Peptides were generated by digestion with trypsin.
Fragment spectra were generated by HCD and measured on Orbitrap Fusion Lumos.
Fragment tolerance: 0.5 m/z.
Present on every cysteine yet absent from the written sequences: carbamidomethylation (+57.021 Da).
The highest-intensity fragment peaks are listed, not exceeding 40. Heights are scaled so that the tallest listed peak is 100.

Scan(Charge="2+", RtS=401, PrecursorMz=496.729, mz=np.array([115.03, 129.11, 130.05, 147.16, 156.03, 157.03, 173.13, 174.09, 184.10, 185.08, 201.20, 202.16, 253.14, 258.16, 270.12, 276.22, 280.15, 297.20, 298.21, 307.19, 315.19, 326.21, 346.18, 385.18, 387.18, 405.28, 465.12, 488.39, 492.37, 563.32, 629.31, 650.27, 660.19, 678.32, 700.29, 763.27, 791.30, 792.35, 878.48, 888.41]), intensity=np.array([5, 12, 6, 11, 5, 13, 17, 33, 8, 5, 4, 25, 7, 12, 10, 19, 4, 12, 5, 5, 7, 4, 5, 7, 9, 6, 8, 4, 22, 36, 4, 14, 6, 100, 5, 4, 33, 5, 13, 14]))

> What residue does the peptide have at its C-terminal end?
K, lysine.

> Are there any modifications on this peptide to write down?
No.

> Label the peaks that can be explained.
129.11 y1-H2O, 147.16 y1, 174.09 a2, 184.10 b2-H2O, 202.16 b2, 258.16 y2-H2O, 276.22 y2, 297.20 b3-H2O, 315.19 b3, 387.18 y3-H2O or y7-H2O²⁺, 405.28 y3, 492.37 y4, 563.32 y5, 678.32 y6, 700.29 b7-NH3, 791.30 y7, 792.35 y7 isotope, 878.48 y8

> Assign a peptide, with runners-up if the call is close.
NSIDASEEK (confidence 99%)

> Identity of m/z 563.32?
Peak m/z 563.32 -> y5: the last 5 residues (ASEEK), charge 1+.

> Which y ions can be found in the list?
y1, y2, y3, y4, y5, y6, y7 and y8.

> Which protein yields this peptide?
Lymphoid-specific helicase (HELLS, Q9NRZ9, Homo sapiens), residues 114 to 122.

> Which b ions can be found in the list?
b2 and b3.